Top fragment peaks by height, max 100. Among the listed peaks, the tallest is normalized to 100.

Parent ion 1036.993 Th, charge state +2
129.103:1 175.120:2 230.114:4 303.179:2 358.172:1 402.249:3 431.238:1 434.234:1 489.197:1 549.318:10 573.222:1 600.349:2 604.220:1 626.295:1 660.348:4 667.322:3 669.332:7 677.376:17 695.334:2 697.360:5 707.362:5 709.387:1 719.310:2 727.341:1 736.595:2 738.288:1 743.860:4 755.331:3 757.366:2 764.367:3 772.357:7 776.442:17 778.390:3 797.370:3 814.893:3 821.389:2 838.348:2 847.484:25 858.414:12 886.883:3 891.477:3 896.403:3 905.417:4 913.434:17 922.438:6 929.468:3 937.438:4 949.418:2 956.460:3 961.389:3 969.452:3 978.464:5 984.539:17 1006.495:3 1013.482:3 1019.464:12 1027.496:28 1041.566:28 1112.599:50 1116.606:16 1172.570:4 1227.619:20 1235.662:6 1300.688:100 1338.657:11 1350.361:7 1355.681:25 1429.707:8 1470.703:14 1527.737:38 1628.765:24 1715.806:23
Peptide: TQQSTGDQDAGHAVQFVQR
Match probability: 99%
Calculated monoisotopic mass: 2071.9671 Da | Explained intensity: 58% | Cleavages seen: 17 of 18 | Source protein: Putative SUMO activating enzyme (BN1205_009270, B9QHY6) | Position in protein: 138-156 | Protein's organism: Toxoplasma gondii
Fragment ions:
| m/z | ion |
|---|---|
| 175.120 | y(1) |
| 230.114 | b(2) |
| 303.179 | y(2) |
| 358.172 | b(3) |
| 402.249 | y(3) |
| 549.318 | y(4) |
| 660.348 | y(5)-NH3 |
| 669.332 | y(12)-H2O 2+ |
| 677.376 | y(5) |
| 727.341 | y(13)-NH3 2+ |
| 764.367 | y(14) 2+ |
| 776.442 | y(6) |
| 814.893 | y(15) 2+ |
| 847.484 | y(7) |
| 858.414 | y(16) 2+ |
| 913.434 | y(17)-H2O 2+ |
| 922.438 | y(17) 2+ |
| 961.389 | b(9) |
| 984.539 | y(8) |
| 1041.566 | y(9) |
| 1112.599 | y(10) |
| 1227.619 | y(11) |
| 1338.657 | y(12)-NH3 |
| 1355.681 | y(12) |
| 1470.703 | y(13) |
| 1527.737 | y(14) |
| 1628.765 | y(15) |
| 1715.806 | y(16) |

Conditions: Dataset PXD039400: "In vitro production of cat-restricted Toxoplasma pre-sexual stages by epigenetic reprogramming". Organisms in this study: Homo sapiens and Toxoplasma gondii RH. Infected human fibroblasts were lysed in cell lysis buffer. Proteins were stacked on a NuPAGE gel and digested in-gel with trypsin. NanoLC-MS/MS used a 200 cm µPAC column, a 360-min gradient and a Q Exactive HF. Experimental condition: strain: RH AP2XII-1 mAID / AP2XI-2 mAID; material: infected human foreskin fibroblast cells; genotype: AP2XII-1 and AP2XI-2 conditional double knockdown (auxin-inducible degron); treatment: indole-3-acetic acid (AP2 depletion); time: 48 h; medium: DMEM with 10% fetal bovine serum. Digested with trypsin. Analysis was carried out on Q Exactive HF.